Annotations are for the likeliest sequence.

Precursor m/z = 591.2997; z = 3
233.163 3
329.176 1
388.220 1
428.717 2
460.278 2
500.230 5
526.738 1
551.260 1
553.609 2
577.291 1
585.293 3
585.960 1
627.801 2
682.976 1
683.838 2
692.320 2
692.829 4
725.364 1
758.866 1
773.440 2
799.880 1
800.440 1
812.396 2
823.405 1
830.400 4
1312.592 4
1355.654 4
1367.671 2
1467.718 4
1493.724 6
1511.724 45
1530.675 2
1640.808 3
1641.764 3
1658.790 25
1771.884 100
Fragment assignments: a(2) 233.163, y(4) 460.278, p-H2O³⁺ 585.293, y(11)²⁺ 627.801, y(7) 773.440, y(12) 1367.671, y(14)-H2O 1493.724, y(14) 1511.724, y(15)-NH3 1641.764, y(15) 1658.790, p 1771.884
Interpretation: LFGSITNIDIAEALEK with a calcium ion in place of two protons (+37.947 Da); the site is not settled
P(correct): 40%
Also possible: anything else (confidence 60%)
Neutral mass: 1770.877 Da

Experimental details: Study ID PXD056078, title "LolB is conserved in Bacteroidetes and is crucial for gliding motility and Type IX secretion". This one is from Flavobacterium johnsoniae. For digestion, trypsin was used. The peptides were measured on timsTOF Pro.